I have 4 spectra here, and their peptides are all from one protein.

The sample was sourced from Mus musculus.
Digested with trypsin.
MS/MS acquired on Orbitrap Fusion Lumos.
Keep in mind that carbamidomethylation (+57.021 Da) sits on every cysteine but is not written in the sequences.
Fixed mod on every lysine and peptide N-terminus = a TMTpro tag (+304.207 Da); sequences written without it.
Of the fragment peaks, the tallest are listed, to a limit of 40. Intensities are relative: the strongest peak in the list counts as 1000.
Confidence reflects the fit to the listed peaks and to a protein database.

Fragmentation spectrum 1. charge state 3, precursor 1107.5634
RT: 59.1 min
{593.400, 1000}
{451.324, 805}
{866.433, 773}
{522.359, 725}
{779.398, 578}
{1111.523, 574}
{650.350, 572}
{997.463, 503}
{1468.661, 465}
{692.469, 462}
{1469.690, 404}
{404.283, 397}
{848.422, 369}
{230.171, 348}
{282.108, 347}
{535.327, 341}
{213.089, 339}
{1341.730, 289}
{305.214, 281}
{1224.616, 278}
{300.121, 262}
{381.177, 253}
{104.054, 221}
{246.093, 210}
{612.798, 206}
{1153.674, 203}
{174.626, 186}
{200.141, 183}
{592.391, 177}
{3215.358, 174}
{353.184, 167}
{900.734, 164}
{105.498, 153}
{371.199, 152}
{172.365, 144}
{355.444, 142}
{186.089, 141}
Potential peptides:
* VMDESMNLEDIPDSVSTFANEVAAK | high, 99%
Peak identities: 104.054 [imm. M], 186.089 [AN internal], 213.089 [PD internal], 246.093 [MN internal], 282.108 [PDS-H2O internal], 300.121 [PDS internal], 305.214 [tag ion], 404.283 [b1], 451.324 [y1], 522.359 [y2], 535.327 [b2], 593.400 [y3], 650.350 [b3], 692.469 [y4], 779.398 [b4], 848.422 [b5-H2O], 866.433 [b5], 997.463 [b6], 1111.523 [b7], 1153.674 [y8], 1224.616 [b8], 1341.730 [y10], 1468.661 [b10]

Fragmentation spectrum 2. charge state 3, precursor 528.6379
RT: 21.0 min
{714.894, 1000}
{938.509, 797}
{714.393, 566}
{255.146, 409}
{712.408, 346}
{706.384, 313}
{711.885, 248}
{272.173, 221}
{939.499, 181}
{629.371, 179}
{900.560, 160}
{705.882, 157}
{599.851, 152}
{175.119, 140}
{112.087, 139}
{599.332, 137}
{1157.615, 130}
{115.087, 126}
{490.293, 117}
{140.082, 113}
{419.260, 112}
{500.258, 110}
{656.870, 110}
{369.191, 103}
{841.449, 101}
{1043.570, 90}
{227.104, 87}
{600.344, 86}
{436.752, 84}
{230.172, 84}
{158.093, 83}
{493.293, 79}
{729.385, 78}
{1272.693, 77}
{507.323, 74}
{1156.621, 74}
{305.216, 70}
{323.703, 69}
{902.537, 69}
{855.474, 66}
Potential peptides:
* GGARPELVNNPR | high, 99%
Peak identities: 112.087 [imm. R-NH3], 158.093 [y1-NH3], 175.119 [y1], 227.104 [PE internal], 255.146 [y2-NH3], 272.173 [y2], 305.216 [tag ion], 323.703 [b4^2], 369.191 [y3-NH3], 419.260 [b2], 436.752 [b6^2], 490.293 [b3], 493.293 [b7^2], 500.258 [y4], 599.332 [y5], 599.851 [b9^2], 629.371 [b4-NH3], 656.870 [b10^2], 712.408 [y6], 841.449 [y7], 855.474 [b6-NH3], 938.509 [y8]

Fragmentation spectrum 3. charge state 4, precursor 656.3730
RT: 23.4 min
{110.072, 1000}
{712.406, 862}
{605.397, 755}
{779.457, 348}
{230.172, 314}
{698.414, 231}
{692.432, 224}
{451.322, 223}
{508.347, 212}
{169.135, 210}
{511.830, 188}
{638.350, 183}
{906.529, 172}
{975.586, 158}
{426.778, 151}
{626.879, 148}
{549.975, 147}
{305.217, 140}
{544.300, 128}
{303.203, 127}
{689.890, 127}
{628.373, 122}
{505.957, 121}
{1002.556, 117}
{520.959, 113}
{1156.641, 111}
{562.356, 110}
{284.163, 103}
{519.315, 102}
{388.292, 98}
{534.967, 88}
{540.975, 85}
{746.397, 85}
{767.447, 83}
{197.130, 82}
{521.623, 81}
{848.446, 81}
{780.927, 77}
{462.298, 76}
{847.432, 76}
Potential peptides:
* KDAVTEGNHSPVSSPGK | high, 99%
Peak identities: 110.072 [imm. H], 169.135 [PV-CO internal], 197.130 [PV internal], 284.163 [SPV internal], 303.203 [y3^2], 305.217 [tag ion], 426.778 [b2^2], 451.322 [y1], 462.298 [b3^2], 508.347 [y2], 511.830 [b4^2], 520.959 [b9^3], 549.975 [b10^3], 562.356 [b5^2], 605.397 [y3], 626.879 [b6^2], 692.432 [y4], 712.406 [b8^2], 779.457 [y5], 975.586 [y7]

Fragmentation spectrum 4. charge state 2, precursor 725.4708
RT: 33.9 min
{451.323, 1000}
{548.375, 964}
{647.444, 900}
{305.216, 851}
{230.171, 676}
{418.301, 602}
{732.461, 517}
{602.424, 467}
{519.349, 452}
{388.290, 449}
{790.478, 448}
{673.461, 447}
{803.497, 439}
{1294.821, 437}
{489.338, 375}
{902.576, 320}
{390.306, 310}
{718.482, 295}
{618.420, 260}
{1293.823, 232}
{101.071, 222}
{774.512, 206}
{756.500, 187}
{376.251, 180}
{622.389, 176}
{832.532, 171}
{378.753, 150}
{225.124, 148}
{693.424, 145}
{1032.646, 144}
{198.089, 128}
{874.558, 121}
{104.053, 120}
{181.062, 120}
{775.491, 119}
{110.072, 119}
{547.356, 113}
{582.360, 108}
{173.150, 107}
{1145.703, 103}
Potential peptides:
* LTVNAPVK | high, 98%
Peak identities: 305.216 [tag ion], 390.306 [a1], 418.301 [b1], 451.323 [y1], 519.349 [b2], 618.420 [b3], 647.444 [y3], 718.482 [y4], 732.461 [b4], 803.497 [b5], 832.532 [y5], 1032.646 [y7]

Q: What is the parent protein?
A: A-kinase anchor protein SPHKAP (Sphkap, Q6NSW3).